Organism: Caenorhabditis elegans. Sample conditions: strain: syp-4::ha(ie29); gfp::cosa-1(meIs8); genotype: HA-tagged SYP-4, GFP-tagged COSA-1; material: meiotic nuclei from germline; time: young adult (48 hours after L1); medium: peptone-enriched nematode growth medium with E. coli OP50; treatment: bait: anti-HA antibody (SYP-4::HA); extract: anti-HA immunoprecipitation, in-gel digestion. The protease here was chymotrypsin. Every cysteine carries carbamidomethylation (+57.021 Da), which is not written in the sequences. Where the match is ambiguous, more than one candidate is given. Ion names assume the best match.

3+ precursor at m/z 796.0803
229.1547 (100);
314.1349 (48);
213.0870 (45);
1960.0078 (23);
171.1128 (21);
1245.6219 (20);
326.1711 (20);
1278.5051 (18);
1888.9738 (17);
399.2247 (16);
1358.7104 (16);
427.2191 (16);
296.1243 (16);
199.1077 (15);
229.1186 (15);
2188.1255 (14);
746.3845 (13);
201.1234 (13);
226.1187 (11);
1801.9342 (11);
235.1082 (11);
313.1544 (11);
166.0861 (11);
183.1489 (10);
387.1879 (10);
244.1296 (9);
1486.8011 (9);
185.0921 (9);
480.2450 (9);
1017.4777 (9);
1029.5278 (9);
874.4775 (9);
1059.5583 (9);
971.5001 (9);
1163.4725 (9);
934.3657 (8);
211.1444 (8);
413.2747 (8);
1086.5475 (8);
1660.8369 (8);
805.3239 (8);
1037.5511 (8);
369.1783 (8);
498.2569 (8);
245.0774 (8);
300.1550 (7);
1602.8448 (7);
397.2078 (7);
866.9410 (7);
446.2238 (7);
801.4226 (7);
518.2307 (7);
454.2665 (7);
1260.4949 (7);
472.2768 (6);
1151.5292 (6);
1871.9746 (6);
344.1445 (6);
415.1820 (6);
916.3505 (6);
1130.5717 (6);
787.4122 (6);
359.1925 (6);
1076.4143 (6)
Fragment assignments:
- a_2+, 171.11
- int. PD-CO, 185.09
- b_2+, 199.11
- int. SI, 201.12
- y_2-H2O+, 211.14
- int. PD, 213.09
- int. DL, 229.12
- y_2+, 229.15
- int. DK, 244.13
- b_3-H2O+, 296.12
- int. DLA, 300.16
- b_3+, 314.13
- int. PDL, 326.17
- int. LASS, 359.19
- int. DLAS, 387.19
- int. PDLA, 397.21
- a_4+, 399.22
- b_4+, 427.22
- b_5-H2O+, 480.25
- b_5+, 498.26
- y_6+, 746.38
- y_14++, 801.42
- y_7+, 874.48
- y_18-H2O++, 971.50
- y_9+, 1059.56
- y_11+, 1245.62
- y_12+, 1358.71
- y_13+, 1486.80
- y_16+, 1801.93
- y_17+, 1888.97
- y_18+, 1960.01
- y_20+, 2188.13
Best match: TPDLASSIDKLGENAKKNGW(+31.99)PL
Estimated probability: 85%
Chemical formula: C104H168N28O36; Calculated mass: 2385.2176 Da; Matched intensity: 69%; Backbone bonds with an ion: 13 of 21; Protein match: Probable aconitate hydratase, mitochondrial (aco-2, P34455); Protein positions: 351-372; Species: Caenorhabditis elegans; Neutral mass: 2385.219 Da; Order not fixed by the main ion series: T1-P2, S7-I8, G12-E13, N14-A15, K17-W20, P21-L22